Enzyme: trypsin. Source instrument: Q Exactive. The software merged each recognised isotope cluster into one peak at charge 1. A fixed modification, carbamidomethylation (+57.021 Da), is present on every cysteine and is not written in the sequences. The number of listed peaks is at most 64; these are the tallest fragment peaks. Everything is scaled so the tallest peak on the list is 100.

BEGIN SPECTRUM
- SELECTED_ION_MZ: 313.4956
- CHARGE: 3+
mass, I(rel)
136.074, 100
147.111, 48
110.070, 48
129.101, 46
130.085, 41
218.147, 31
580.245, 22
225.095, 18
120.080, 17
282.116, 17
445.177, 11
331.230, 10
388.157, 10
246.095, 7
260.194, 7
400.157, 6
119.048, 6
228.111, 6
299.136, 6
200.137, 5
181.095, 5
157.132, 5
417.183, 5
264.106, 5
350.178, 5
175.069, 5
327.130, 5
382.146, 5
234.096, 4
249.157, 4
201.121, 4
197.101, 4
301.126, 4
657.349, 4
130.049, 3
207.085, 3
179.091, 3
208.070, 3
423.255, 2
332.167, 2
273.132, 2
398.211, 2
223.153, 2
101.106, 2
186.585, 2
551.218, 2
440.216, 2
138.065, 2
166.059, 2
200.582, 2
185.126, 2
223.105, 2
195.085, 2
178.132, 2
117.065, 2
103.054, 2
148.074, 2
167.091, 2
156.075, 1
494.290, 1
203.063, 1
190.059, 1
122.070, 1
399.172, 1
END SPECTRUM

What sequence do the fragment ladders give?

The precursor's neutral mass is 937.465 Da, given m/z 313.4956 and charge 3+.

y series | from C-terminus | start H2O + H+ (19.018):
y1 147.111: +128.093 = K
y2 218.147: +71.036 = A
y3 331.230: +113.083 = L/I
y4 494.290: +163.060 = Y
y5 657.349: +163.059 = Y
From the end of the y ladder to the whole peptide (MH+): 281.12 = unidentified residues

Start at 1.007 (a proton) and follow the b series from the N-terminus:
b? 282.116: +281.109 = unidentified residues
b? 445.177: +163.061 = Y

What the steps support is [281.109]YYLAK; they leave the rest open. Leu and Ile weigh the same, so both are written L.

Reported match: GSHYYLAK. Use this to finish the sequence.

281.109 Da is GSH, whose residues add up to 281.112.
The peptide's calculated mass is 937.466 Da.

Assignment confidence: confident, 99%
Peak identities:
immonium Y	136.074
y1	147.111
immonium H	110.070
y1-H2O	129.101
y1-NH3	130.085
y2	218.147
int SH	225.095
b3	282.116
b4	445.177
y3	331.230
int SHY	388.157
int YY-CO	299.136
y2-H2O	200.137
int LA-CO	157.132
a4	417.183
b3-H2O	264.106
int YY	327.130
y2-NH3	201.121
int SH-CO	197.101
int HY	301.126
y5	657.349
int SH-H2O	207.085
int HY-CO	273.132
immonium K	101.106
int SHYY	551.218
int YYL	440.216
int LA	185.126
a2	117.065
y4	494.290